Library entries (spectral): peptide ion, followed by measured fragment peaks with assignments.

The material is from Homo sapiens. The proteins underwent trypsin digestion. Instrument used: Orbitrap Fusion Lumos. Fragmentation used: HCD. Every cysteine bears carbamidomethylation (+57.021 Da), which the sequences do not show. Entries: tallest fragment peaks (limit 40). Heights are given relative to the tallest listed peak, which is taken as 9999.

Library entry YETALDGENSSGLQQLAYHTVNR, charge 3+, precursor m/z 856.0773
110.071 : 1985 (imm. H)
120.081 : 1452
136.076 : 9999 (imm. Y)
147.113 : 1570
173.092 : 2602 (internal-TA)
175.119 : 2683 (y1)
197.128 : 1943
200.103 : 2558
201.124 : 1620 (internal-TV)
230.114 : 2744
242.150 : 3691 (internal-LQ)
265.118 : 5082 (a2)
289.162 : 1376 (y2)
293.113 : 5771 (b2)
310.214 : 1739
376.151 : 2392 (b3-H2O)
394.160 : 2400 (b3)
447.188 : 1488 (b4-H2O)
489.280 : 3110 (y4)
626.340 : 4294 (y5)
720.407 : 4196
789.402 : 5048 (y6)
860.439 : 5869 (y7)
937.457 : 1789 (y17(2+))
973.524 : 3484 (y8)
974.512 : 2070
986.460 : 1426 (y18-NH3(2+))
994.972 : 2137 (y18(2+))
1075.587 : 2773
1101.583 : 3015 (y9)
1110.482 : 1545
1156.566 : 1415
1158.616 : 1683
1229.633 : 3112 (y10)
1284.557 : 1463
1289.618 : 1467
1290.605 : 1384
1371.594 : 2241
1399.740 : 2193 (y12)
1484.655 : 1478
Confidence in the match: 99%